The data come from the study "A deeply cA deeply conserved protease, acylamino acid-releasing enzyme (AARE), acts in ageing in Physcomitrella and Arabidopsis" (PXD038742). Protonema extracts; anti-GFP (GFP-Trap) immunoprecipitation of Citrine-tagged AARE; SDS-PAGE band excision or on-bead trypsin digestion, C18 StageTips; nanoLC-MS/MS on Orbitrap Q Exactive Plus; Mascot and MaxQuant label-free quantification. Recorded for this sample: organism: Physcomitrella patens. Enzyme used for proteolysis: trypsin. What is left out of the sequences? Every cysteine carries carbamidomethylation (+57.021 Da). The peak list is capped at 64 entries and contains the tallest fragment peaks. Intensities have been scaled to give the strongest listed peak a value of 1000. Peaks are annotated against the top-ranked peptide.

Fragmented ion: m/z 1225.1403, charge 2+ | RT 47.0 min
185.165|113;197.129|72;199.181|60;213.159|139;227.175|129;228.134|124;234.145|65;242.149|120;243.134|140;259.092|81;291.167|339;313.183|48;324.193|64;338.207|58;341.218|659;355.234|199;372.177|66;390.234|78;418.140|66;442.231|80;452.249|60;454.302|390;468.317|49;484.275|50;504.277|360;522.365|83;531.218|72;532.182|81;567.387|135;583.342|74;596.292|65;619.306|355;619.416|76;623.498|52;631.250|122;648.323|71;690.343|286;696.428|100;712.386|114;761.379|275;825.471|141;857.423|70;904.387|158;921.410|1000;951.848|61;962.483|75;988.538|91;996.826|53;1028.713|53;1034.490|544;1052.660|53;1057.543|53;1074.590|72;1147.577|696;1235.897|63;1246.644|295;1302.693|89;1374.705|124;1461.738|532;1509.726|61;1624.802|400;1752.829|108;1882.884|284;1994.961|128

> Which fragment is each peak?
* 185.17 = a2
* 199.18 = internal LL-CO
* 213.16 = b2
* 227.18 = internal LL
* 228.13 = internal VQ
* 234.15 = y2
* 242.15 = internal QL
* 243.13 = internal LE
* 259.09 = internal EE
* 291.17 = y3
* 324.19 = b3-NH3
* 341.22 = b3
* 355.23 = internal QLL
* 372.18 = internal LEE
* 390.23 = y4
* 418.14 = internal CAAD
* 454.30 = b4
* 484.28 = internal QLLE
* 504.28 = y5
* 567.39 = b5
* 619.31 = y6
* 690.34 = y7
* 696.43 = b6
* 761.38 = y8
* 825.47 = b7
* 904.39 = y9-NH3
* 921.41 = y9
* 988.54 = b8
* 1034.49 = y10
* 1147.58 = y11
* 1246.64 = y12
* 1302.69 = b11
* 1374.71 = y13
* 1461.74 = y14
* 1624.80 = y15
* 1882.88 = y17

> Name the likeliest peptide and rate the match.
LVQLLEEYSQVLICAADNVGSK, 99%

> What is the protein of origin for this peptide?
60S acidic ribosomal protein P0 (LOC112284913, A9RZU5, Physcomitrium patens), residues 18 to 39.

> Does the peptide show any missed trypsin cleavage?
Count: 0.

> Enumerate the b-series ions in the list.
b2, b3, b4, b5, b6, b7, b8 and b11.